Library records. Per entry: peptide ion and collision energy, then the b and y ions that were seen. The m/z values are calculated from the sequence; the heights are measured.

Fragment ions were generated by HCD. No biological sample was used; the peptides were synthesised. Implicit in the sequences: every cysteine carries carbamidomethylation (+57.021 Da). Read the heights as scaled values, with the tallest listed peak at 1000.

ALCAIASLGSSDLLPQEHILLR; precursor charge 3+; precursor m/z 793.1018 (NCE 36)
175.119	70 y1
185.128	130 b2
288.203	30 y2
345.159	340 b3
401.287	70 y3
416.196	170 b4
503.296	140 y8++
514.371	40 y4
529.280	20 b5
559.838	20 y9++
651.430	110 y5
780.473	60 y6
908.531	40 y7
1005.584	1000 y8
1118.668	150 y9
1231.752	70 y10
1346.779	40 y11
1433.811	50 y12
1520.843	30 y13
1577.865	70 y14

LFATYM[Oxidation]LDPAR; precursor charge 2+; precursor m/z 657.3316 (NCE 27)
175.119	70 y1
246.156	20 y2
261.160	1000 b2
332.197	300 b3
343.209	930 y3
359.681	30 y6++
433.245	110 b4
441.213	220 y7++
458.236	270 y4
491.737	120 y8++
527.255	150 y9++
571.320	350 y5
596.308	50 b5
600.790	130 y10++
718.355	500 y6
743.343	40 b6
856.427	10 b7
881.419	530 y7
971.454	60 b8
982.466	570 y8
1053.503	960 y9
1200.572	90 y10

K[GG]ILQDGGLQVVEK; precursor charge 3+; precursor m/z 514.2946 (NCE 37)
147.113	700 y1
276.155	860 y2
356.229	560 b2
356.703	90 b5++
375.224	1000 y3
469.313	680 b3
474.292	920 y4
593.327	70 y11++
597.372	220 b4
602.351	880 y5
649.869	750 y12++
712.399	70 b5
715.435	220 y6
772.456	410 y7
826.442	670 b7
829.478	280 y8
939.526	110 b8
944.505	350 y9

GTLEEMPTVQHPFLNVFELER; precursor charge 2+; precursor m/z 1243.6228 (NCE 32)
175.119	100 y1
304.162	30 y2
401.203	70 b4
417.246	80 y3
546.288	40 y4
661.286	70 b6
693.357	80 y5
700.870	30 y11++
792.425	50 y6
906.468	110 y7
913.483	340 y15++
958.455	20 b9
979.004	100 y16++
1019.552	50 y8
1086.514	50 b10
1092.046	20 b19++
1166.620	40 y9
1223.573	110 b11
1263.673	1000 y10
1400.732	340 y11
1528.791	200 y12
1627.859	50 y13
1728.907	60 y14
1825.960	290 y15

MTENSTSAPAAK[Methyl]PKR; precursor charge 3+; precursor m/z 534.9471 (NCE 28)
175.119	70 y1
233.095	250 b2
391.256	100 y7++
400.267	60 y3
426.774	100 y8++
470.290	260 y9++
520.814	420 y10++
564.330	560 y11++
621.352	820 y12++
685.873	1000 y13++
736.397	720 y14++
781.504	210 y7
852.541	30 y8
939.573	30 y9